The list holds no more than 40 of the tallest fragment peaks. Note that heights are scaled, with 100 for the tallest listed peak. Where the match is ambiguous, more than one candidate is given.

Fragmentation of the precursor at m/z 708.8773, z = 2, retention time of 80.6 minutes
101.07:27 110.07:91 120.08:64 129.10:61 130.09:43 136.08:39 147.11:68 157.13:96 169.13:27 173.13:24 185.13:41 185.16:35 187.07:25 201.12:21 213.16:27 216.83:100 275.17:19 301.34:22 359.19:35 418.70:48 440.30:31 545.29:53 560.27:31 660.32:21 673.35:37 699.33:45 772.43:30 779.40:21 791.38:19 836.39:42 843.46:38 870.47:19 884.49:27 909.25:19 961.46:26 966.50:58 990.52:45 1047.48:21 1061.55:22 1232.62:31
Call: AIGNAFAVLSNPDK (very high)
Elemental formula: C63H101N17O20 | Calculated monoisotopic mass: 1415.7409 Da | Matched intensity: 38% | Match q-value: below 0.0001 | Protein match: DnaJ homolog subfamily C member 18 (Dnajc18, Q9CZJ9) | Protein positions: 125-138 | Measured neutral mass: 1415.740 Da
Assigned peaks:
120.08  imm F
129.10  y1-H2O
130.09  y1-NH3
147.11  y1
157.13  a2
185.13  b2
359.19  y3
560.27  y5
673.35  y6
843.46  y8
990.52  y9
1232.62  y12

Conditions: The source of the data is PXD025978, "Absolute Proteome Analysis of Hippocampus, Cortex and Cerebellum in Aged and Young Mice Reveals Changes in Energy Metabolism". Sample from Mus musculus. Sample conditions: strain: C57BL/10J; extract: SDS lysate, MED FASP LysC and trypsin digest. Digestion enzyme: trypsin. Mass spectrometer Q Exactive HF, fragmentation HCD.